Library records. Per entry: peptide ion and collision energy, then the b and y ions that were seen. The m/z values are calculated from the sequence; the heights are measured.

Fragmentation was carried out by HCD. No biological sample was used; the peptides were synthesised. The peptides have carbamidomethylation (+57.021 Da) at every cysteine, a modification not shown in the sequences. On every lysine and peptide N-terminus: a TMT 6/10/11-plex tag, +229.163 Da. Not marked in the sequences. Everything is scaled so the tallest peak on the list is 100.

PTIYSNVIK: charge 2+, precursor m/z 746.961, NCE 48
327.223 6 b1
376.276 87 y1
428.271 100 b2
489.360 29 y2
541.355 46 b3
588.428 7 y3
702.471 3 y4
704.418 21 b4
789.503 6 y5
791.450 19 b5
905.493 21 b6
952.567 3 y6
1004.561 3 b7

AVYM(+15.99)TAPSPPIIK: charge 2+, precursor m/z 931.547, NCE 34
301.207 35 b1
376.276 56 y1
400.276 53 b2
489.360 30 y2
490.821 2 y7^2
563.339 37 b3
602.444 3 y3
699.497 13 y4
710.374 14 b4
796.549 100 y5
811.422 20 b5
882.459 35 b6
883.581 6 y6
980.634 80 y7
1051.671 23 y8
1066.544 13 b8
1152.719 13 y9
1299.754 2 y10
1373.734 2 b11
1462.818 3 y11
1486.818 2 b12

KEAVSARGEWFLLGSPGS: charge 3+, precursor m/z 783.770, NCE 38
163.071 3 y2
260.124 100 y3
294.218 1 b1^2
347.156 9 y4
358.739 4 b2^2
394.258 3 b3^2
443.792 2 b4^2
487.308 2 b5^2
522.826 1 b6^2
587.428 5 b1
600.877 5 b7^2
629.388 1 b8^2
693.909 15 b9^2
716.471 4 b2
786.949 15 b10^2
860.483 44 b11^2
886.576 2 b4
917.025 34 b12^2
973.567 15 b13^2
1002.078 21 b14^2
1045.594 7 b15^2

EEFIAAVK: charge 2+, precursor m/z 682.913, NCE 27
359.213 49 b1
376.276 100 y1
475.344 46 y2
488.255 63 b2
546.381 61 y3
617.418 96 y4
635.324 65 b3
730.502 52 y5
748.408 87 b4
819.445 46 b5
877.571 38 y6
890.482 41 b6
989.551 42 b7
1006.613 24 y7

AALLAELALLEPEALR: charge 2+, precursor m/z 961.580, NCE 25
175.119 17 y1
288.203 2 y2
301.207 21 b1
359.240 18 y3
372.244 27 b2
485.328 46 b3
585.336 100 y5
598.413 56 b4
669.450 33 b5
714.378 55 y6
798.492 43 b6
827.462 36 y7
911.576 45 b7
940.546 40 y8
982.613 47 b8
1011.583 39 y9
1095.698 39 b9
1124.667 27 y10
1208.782 37 b10
1253.710 21 y11
1324.747 34 y12
1337.824 46 b11
1437.831 22 y13
1550.915 9 y14
1563.920 4 b13
1621.952 10 y15
1748.041 2 b15

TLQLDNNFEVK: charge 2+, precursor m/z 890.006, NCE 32
331.218 62 b1
376.276 100 y1
444.302 50 b2
475.344 62 y2
572.361 69 b3
604.387 25 y3
685.445 25 b4
751.455 19 y4
800.472 62 b5
865.498 12 y5
914.514 12 b6
979.541 38 y6
1028.557 12 b7
1094.568 19 y7
1175.626 6 b8
1207.652 19 y8
1304.668 19 b9
1335.711 12 y9
1403.737 12 b10
1448.795 6 y10

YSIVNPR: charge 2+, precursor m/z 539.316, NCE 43
175.119 44 y1
272.172 70 y2
386.215 13 y3
393.234 35 b1
480.266 99 b2
485.283 13 y4
593.350 100 b3
598.367 8 y5
685.399 31 y6
692.418 46 b4
806.461 25 b5

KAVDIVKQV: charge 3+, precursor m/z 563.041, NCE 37
246.145 1 y2
294.218 7 b1^2
329.736 9 b2^2
379.270 16 b3^2
436.784 100 b4^2
493.326 19 b5^2
542.860 13 b6^2
587.428 2 b1
603.403 18 y3
702.471 12 y4
721.489 4 b7^2
815.555 21 y5
872.561 10 b4
930.582 12 y6
985.645 2 b5
1029.651 2 y7
1084.713 4 b6
1100.688 3 y8